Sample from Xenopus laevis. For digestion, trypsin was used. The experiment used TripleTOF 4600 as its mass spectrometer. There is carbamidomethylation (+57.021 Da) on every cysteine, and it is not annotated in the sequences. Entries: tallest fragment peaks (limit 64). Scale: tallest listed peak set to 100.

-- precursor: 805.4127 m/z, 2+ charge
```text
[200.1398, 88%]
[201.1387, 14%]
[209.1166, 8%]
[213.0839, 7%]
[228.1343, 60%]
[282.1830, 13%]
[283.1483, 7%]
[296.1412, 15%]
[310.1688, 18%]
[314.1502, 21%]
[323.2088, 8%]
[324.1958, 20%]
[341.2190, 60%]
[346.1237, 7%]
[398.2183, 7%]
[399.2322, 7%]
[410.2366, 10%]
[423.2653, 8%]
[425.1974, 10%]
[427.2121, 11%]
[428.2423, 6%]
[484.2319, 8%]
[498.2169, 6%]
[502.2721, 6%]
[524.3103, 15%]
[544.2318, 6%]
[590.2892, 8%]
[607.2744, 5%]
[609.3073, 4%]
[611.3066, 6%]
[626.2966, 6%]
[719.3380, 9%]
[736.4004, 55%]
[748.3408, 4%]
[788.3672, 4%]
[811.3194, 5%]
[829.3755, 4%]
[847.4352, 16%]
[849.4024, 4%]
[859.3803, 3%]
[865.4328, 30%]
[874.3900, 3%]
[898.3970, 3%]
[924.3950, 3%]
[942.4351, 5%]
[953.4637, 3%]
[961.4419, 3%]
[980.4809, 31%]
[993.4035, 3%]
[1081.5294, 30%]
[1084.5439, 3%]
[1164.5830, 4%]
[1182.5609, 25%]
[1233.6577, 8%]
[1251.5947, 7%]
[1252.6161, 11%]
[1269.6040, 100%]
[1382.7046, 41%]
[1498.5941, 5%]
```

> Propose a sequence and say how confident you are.
#1 NLISTTDEPDTLYK (confidence 99%)

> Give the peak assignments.
1269.6040	y11
200.1398	a2
228.1343	b2
341.2190	b3
736.4004	y6
865.4328	y7
1182.5609	y10
324.1958	b3-NH3
847.4352	y7-H2O
524.3103	y4
410.2366	b4-H2O
423.2653	y3
323.2088	b3-H2O
590.2892	internal PDTLY
1251.5947	y11-H2O
346.1237	internal TDE
428.2423	b4
626.2966	y11-H2O++
953.4637	b9-H2O

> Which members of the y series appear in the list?
y3, y4, y6, y7, y10 and y11.

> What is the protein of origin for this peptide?
Small ribosomal subunit protein uS10m (XELAEV_18041327mg, A0A974C395), residues 64 to 77.

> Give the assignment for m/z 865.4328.
The peak at m/z 865.4328 comes from y7, that is, the last 7 residues (EPDTLYK), charge 1+.